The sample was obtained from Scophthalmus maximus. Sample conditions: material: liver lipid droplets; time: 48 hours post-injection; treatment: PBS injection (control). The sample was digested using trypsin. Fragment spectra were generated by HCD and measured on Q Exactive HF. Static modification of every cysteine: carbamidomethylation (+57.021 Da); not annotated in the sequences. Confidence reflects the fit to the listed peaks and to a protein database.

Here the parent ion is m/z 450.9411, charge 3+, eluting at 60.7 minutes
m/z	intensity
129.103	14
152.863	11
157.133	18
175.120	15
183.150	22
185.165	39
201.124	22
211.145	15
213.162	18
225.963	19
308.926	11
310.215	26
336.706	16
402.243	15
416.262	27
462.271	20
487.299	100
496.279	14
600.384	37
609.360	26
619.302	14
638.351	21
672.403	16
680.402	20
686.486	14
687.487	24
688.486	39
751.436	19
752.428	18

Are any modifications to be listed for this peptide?
No, nothing to report.

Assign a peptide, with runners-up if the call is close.
IPLVGEAALAQLR (very strong)

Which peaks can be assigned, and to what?
175.120 → y1
183.150 → a2
185.165 → int LV-CO
211.145 → b2
213.162 → int LV
310.215 → int PLV
416.262 → y3
487.299 → y4
496.279 → int PLVGE
600.384 → y5
609.360 → b6
680.402 → b7
751.436 → b8

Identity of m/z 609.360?
The peak at m/z 609.360 is b6: the first 6 residues (IPLVGE), charge 1+.